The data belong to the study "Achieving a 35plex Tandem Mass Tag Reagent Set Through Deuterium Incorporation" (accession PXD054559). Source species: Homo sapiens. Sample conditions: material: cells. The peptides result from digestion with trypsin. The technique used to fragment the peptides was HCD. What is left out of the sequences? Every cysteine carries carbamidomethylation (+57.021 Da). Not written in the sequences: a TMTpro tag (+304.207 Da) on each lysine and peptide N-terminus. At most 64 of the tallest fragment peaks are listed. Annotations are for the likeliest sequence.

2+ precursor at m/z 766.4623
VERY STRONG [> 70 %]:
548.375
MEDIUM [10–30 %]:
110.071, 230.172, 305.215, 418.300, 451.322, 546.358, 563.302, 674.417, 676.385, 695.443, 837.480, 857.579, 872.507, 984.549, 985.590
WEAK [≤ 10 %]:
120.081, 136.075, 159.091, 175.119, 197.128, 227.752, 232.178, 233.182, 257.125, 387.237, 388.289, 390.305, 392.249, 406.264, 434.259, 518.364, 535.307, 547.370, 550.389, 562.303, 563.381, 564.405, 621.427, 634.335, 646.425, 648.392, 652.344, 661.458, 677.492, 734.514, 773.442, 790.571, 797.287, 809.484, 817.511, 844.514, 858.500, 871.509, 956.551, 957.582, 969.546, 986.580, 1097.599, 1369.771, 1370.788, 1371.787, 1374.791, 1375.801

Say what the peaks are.
451.322 y1 +K | 548.375 y2 +P | 695.443 y3 +F | 858.500 y4 +Y | 418.300 b1 +L | 546.358 b2 +Q | 674.417 b3 +Q | 837.480 b4 +Y | 984.549 b5 +F | 969.546 y5-NH3 | 1097.599 y6-NH3 | 390.305 a1 | 518.364 a2 | 646.425 a3 | 809.484 a4 | 956.551 a5 | 257.125 QQ internal | 120.081 F immonium | 136.075 Y immonium | 305.215 tag ion

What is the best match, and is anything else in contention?
LQQYFPK [confident, 99%]
Likely interfering peptide: EELPVIPK (2+), giving 563.302 b2 | 661.458 y3 | 676.385 b3 | 773.442 b4 | 857.579 y5 | 872.507 b5 | 985.590 b6